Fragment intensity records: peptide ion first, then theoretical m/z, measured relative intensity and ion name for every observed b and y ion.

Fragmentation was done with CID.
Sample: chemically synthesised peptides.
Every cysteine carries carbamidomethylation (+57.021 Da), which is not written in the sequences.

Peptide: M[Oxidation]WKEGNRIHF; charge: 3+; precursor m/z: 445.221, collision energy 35
166.086 ... 20.7% "y1"
303.145 ... 5.2% "y2"
334.122 ... 3.4% "b2"
372.201 ... 20.7% "y6++"
381.666 ... 1.7% "b6++"
416.229 ... 3.4% "y3"
436.722 ... 22.4% "y7++"
459.716 ... 1.7% "b7++"
500.770 ... 41.4% "y8++"
516.258 ... 10.3% "b8++"
584.788 ... 100.0% "b9++"
591.260 ... 6.9% "b4"
593.809 ... 29.3% "y9++"
743.395 ... 1.7% "y6"

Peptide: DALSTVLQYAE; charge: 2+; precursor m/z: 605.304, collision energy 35
187.071 ... 2.0% "b2"
219.098 ... 13.0% "y2"
300.155 ... 8.0% "b3"
382.161 ... 40.0% "y3"
387.187 ... 9.0% "b4"
488.235 ... 7.0% "b5"
510.219 ... 50.0% "y4"
587.304 ... 94.0% "b6"
623.304 ... 100.0% "y5"
700.388 ... 40.0% "b7"
722.372 ... 17.0% "y6"
823.420 ... 15.0% "y7"
828.446 ... 42.0% "b8"
910.452 ... 18.0% "y8"
991.509 ... 34.0% "b9"
1023.536 ... 1.0% "y9"
1062.547 ... 52.0% "b10"

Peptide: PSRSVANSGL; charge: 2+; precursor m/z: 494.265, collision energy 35
185.092 ... 5.4% "b2"
189.123 ... 16.2% "y2"
276.155 ... 48.7% "y3"
299.669 ... 2.7% "b6++"
341.193 ... 13.5% "b3"
356.690 ... 35.1% "b7++"
390.198 ... 21.6% "y4"
400.206 ... 54.1% "b8++"
402.222 ... 18.9% "y8++"
428.225 ... 100.0% "b4"
445.738 ... 13.5% "y9++"
461.235 ... 29.7% "y5"
527.294 ... 54.1% "b5"
598.331 ... 70.3% "b6"
647.336 ... 5.4% "y7"
712.374 ... 67.6% "b7"
799.406 ... 29.7% "b8"
803.437 ... 8.1% "y8"
856.427 ... 43.2% "b9"
890.469 ... 10.8% "y9"

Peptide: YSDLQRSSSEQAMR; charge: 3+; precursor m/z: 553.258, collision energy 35
175.119 ... 2.0% "y1"
251.103 ... 9.0% "b2"
306.159 ... 3.0% "y2"
361.169 ... 2.0% "y6++"
366.130 ... 6.0% "b3"
377.197 ... 7.0% "y3"
382.190 ... 3.0% "b6++"
425.706 ... 2.0% "b7++"
469.222 ... 4.0% "b8++"
479.214 ... 3.0% "b4"
505.255 ... 12.0% "y4"
512.738 ... 2.0% "b9++"
526.251 ... 17.0% "y9++"
577.260 ... 6.0% "b10++"
590.280 ... 27.0% "y10++"
607.272 ... 2.0% "b5"
634.298 ... 12.0% "y5"
641.289 ... 4.0% "b11++"
646.822 ... 22.0% "y11++"
676.807 ... 2.0% "b12++"
704.336 ... 100.0% "y12++"
721.330 ... 8.0% "y6"
742.328 ... 2.0% "b13++"
747.852 ... 52.0% "y13++"
763.373 ... 20.0% "b6"
808.362 ... 2.0% "y7"
895.394 ... 2.0% "y8"
937.437 ... 1.0% "b8"

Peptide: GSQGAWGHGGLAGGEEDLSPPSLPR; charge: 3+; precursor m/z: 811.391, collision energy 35
272.172 ... 4.0% "y2"
273.119 ... 2.0% "b3"
330.141 ... 1.0% "b4"
333.700 ... 22.0% "y6++"
377.216 ... 2.0% "y7++"
385.256 ... 5.0% "y3"
472.288 ... 3.0% "y4"
540.255 ... 2.0% "b12++"
555.793 ... 2.0% "y10++"
569.341 ... 13.0% "y5"
587.257 ... 3.0% "b6"
620.314 ... 3.0% "y11++"
644.279 ... 2.0% "b7"
648.825 ... 2.0% "y12++"
666.393 ... 96.0% "y6"
677.336 ... 4.0% "y13++"
712.854 ... 6.0% "y14++"
726.319 ... 10.0% "b16++"
753.425 ... 45.0% "y7"
769.396 ... 7.0% "y15++"
781.338 ... 5.0% "b8"
783.832 ... 24.0% "b17++"
797.907 ... 6.0% "y16++"
826.418 ... 4.0% "y17++"
840.374 ... 38.0% "b18++"
866.509 ... 16.0% "y8"
883.890 ... 100.0% "b19++"
894.947 ... 1.0% "y18++"
895.381 ... 6.0% "b10"
923.458 ... 8.0% "y19++"
932.416 ... 6.0% "b20++"
980.943 ... 3.0% "b21++"
981.536 ... 12.0% "y9"
1008.465 ... 6.0% "b11"
1016.498 ... 9.0% "y20++"
1024.459 ... 14.0% "b22++"
1052.016 ... 4.0% "y21++"
1079.502 ... 7.0% "b12"
1081.001 ... 17.0% "b23++"
1110.579 ... 5.0% "y10"
1129.527 ... 2.0% "b24++"
1136.523 ... 2.0% "b13"
1144.556 ... 4.0% "y23++"
1322.587 ... 2.0% "b15"
1766.773 ... 6.0% "b19"

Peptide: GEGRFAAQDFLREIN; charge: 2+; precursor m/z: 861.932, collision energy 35
400.194 ... 4.0% "b4"
531.289 ... 2.0% "y4"
547.262 ... 2.0% "b5"
618.299 ... 2.0% "b6"
644.373 ... 3.0% "y5"
674.841 ... 11.0% "b12++"
689.337 ... 4.0% "b7"
739.363 ... 20.0% "b13++"
740.389 ... 15.0% "y12++"
768.900 ... 100.0% "y13++"
791.441 ... 50.0% "y6"
795.905 ... 17.0% "b14++"
817.395 ... 20.0% "b8"
833.421 ... 1.0% "y14++"
906.468 ... 4.0% "y7"
932.422 ... 88.0% "b9"
1034.526 ... 2.0% "y8"
1079.490 ... 4.0% "b10"
1105.564 ... 4.0% "y9"
1176.601 ... 4.0% "y10"
1192.575 ... 4.0% "b11"
1323.669 ... 5.0% "y11"

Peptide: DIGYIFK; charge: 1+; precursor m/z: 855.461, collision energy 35
286.140 ... 17.0% "b3"
294.181 ... 24.0% "y2"
407.265 ... 29.0% "y3"
449.203 ... 59.0% "b4"
562.287 ... 31.0% "b5"
570.329 ... 10.0% "y4"
627.350 ... 35.0% "y5"
709.356 ... 20.0% "b6"
740.434 ... 100.0% "y6"

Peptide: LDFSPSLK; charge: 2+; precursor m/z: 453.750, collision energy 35
229.118 ... 43.0% "b2"
339.695 ... 4.0% "y6++"
376.187 ... 6.0% "b3"
444.282 ... 40.0% "y4"
463.219 ... 2.0% "b4"
531.314 ... 18.0% "y5"
678.382 ... 100.0% "y6"
760.388 ... 1.0% "b7"
793.409 ... 13.0% "y7"

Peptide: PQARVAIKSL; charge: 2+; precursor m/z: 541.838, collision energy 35
219.134 ... 6.0% "y2"
226.119 ... 5.0% "b2"
276.666 ... 1.0% "b5++"
297.156 ... 1.0% "b3"
312.185 ... 3.0% "b6++"
347.229 ... 13.0% "y3"
368.727 ... 7.0% "b7++"
393.763 ... 3.0% "y7++"
429.282 ... 7.0% "y8++"
432.774 ... 100.0% "b8++"
453.257 ... 7.0% "b4"
460.313 ... 6.0% "y4"
476.290 ... 68.0% "b9++"
493.311 ... 3.0% "y9++"
531.350 ... 2.0% "y5"
552.325 ... 2.0% "b5"
623.362 ... 20.0% "b6"
736.446 ... 68.0% "b7"
786.520 ... 1.0% "y7"
857.557 ... 8.0% "y8"
864.541 ... 21.0% "b8"

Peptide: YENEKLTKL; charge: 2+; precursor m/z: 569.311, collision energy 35
260.197 ... 23.1% "y2"
293.113 ... 62.8% "b2"
361.245 ... 15.4% "y3"
366.237 ... 2.6% "y6++"
389.193 ... 2.6% "b6++"
407.156 ... 10.3% "b3"
423.258 ... 34.6% "y7++"
439.716 ... 2.6% "b7++"
474.329 ... 19.2% "y4"
487.779 ... 23.1% "y8++"
503.764 ... 76.9% "b8++"
536.199 ... 25.6% "b4"
602.424 ... 35.9% "y5"
664.294 ... 10.3% "b5"
731.466 ... 16.7% "y6"
777.378 ... 29.5% "b6"
845.509 ... 100.0% "y7"
878.425 ... 74.4% "b7"
974.552 ... 6.4% "y8"
1006.520 ... 7.7% "b8"

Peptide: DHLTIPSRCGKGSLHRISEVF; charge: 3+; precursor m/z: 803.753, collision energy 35
253.093 ... 12.0% "b2"
366.177 ... 13.0% "b3"
467.225 ... 4.0% "b4"
544.298 ... 3.0% "y9++"
572.809 ... 2.0% "y10++"
580.309 ... 4.0% "b5"
633.325 ... 2.0% "b11++"
665.367 ... 1.0% "y12++"
677.362 ... 2.0% "b6"
705.351 ... 2.0% "b13++"
745.383 ... 1.0% "y13++"
750.414 ... 6.0% "y6"
761.893 ... 3.0% "b14++"
764.394 ... 5.0% "b7"
823.433 ... 1.0% "y14++"
830.423 ... 2.0% "b15++"
866.949 ... 2.0% "y15++"
887.473 ... 6.0% "y7"
908.473 ... 4.0% "b16++"
915.476 ... 100.0% "y16++"
920.495 ... 1.0% "b8"
965.015 ... 1.0% "b17++"
972.018 ... 32.0% "y17++"
1000.557 ... 3.0% "y8"
1022.541 ... 100.0% "y18++"
1073.053 ... 7.0% "b19++"
1079.083 ... 77.0% "y19++"
1080.526 ... 13.0% "b9"
1087.589 ... 1.0% "y9"
1122.587 ... 6.0% "b20++"
1144.611 ... 6.0% "y10"

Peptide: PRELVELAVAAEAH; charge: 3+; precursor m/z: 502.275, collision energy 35
156.077 ... 7.0% "y1"
227.114 ... 7.0% "y2"
254.161 ... 2.0% "b2"
298.182 ... 1.0% "b5++"
299.153 ... 11.0% "y6++"
334.672 ... 4.0% "y7++"
356.156 ... 11.0% "y3"
362.703 ... 5.0% "b6++"
383.204 ... 2.0% "b3"
391.214 ... 4.0% "y8++"
419.245 ... 21.0% "b7++"
427.194 ... 48.0% "y4"
454.764 ... 100.0% "b8++"
496.288 ... 2.0% "b4"
539.816 ... 36.0% "b10++"
561.811 ... 3.0% "y11++"
575.335 ... 14.0% "b11++"
595.356 ... 5.0% "b5"
597.299 ... 33.0% "y6"
626.333 ... 2.0% "y12++"
639.856 ... 4.0% "b12++"
668.336 ... 9.0% "y7"
675.375 ... 6.0% "b13++"
724.399 ... 12.0% "b6"
781.420 ... 1.0% "y8"
837.483 ... 4.0% "b7"
908.520 ... 13.0% "b8"
910.463 ... 2.0% "y9"